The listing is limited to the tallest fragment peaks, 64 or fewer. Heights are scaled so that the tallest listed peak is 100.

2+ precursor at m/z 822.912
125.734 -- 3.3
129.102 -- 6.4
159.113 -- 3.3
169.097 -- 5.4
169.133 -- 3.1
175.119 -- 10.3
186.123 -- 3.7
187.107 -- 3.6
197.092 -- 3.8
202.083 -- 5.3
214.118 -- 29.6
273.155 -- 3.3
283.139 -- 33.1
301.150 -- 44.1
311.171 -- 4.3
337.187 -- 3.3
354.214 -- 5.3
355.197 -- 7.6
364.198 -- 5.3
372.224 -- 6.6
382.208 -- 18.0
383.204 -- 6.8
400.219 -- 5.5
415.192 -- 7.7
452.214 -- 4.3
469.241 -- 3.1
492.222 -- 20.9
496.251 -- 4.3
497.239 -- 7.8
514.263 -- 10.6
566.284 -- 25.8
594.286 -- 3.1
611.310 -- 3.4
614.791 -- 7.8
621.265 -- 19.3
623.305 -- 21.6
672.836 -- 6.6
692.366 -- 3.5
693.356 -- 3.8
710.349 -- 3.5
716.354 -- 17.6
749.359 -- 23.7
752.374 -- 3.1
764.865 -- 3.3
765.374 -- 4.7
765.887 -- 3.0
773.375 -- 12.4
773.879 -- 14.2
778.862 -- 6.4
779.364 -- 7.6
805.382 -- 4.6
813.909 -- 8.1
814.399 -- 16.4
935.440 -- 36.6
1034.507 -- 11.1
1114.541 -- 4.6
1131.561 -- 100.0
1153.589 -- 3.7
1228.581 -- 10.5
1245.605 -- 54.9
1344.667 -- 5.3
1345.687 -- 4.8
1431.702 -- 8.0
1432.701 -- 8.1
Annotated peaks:
* 1131.561 = y9
* 1245.605 = y10
* 301.150 = b3
* 935.440 = y7
* 283.139 = b3-H2O
* 214.118 = b2
* 566.284 = y9²⁺
* 749.359 = y6
* 623.305 = y10²⁺
* 492.222 = y4
* 621.265 = y5
* 382.208 = b4-H2O
* 716.354 = y12²⁺
* 814.399 = precursor-NH3²⁺
* 773.879 = y13²⁺+i
* 773.375 = y13²⁺
* 1034.507 = y8
* 514.263 = b5
* 1228.581 = y10-NH3
* 175.119 = y1
* 813.909 = precursor-H2O²⁺
* 1432.701 = y12+i
* 1431.702 = y12
* 497.239 = b5-NH3
* 614.791 = y10-NH3²⁺
* 415.192 = NSVN internal
* 372.224 = a4
* 672.836 = y11²⁺
* 400.219 = b4
* 169.097 = SV-H2O internal
* 202.083 = NS internal
* 1344.667 = y11
* 1114.541 = y9-NH3
* 311.171 = VNP internal
* 496.251 = b5-H2O
* 693.356 = b7-NH3
* 197.092 = b2-NH3
* 1153.589 = b10
* 186.123 = a2
* 187.107 = SV internal
* 692.366 = b7-H2O
* 611.310 = b6
* 159.113 = SV-CO internal
* 273.155 = a3
* 764.865 = y13-NH3²⁺
* 594.286 = b6-NH3
Sequences that fit:
1) VNSVNPVWKEGMER - 99%
Modifications: none
Chemical formula: C71H113N21O22S
Monoisotopic mass: 1643.8090 Da
Matched intensity: 89%
Bonds covered: 11 of 13
Protein: Alpha-glucosidase (Amuc_1870, B2UN73)
Position in protein: 335-348
Organism: Akkermansia muciniphila
Measured neutral mass: 1643.809 Da
Stretches of unproven order: G11-E13

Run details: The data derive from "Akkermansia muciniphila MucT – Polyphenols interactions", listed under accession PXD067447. The biological material was derived from Akkermansia muciniphila ATCC BAA-835. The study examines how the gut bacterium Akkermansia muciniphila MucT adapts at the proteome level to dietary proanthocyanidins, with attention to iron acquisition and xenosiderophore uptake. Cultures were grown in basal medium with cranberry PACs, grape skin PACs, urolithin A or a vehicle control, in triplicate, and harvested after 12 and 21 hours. Sample details: strain: MucT (ATCC BAA-835); material: cells; medium: basal medium; treatment: vehicle control; time: 12 h. The peptides result from digestion with trypsin. Acquired on Orbitrap Exploris 480 with HCD.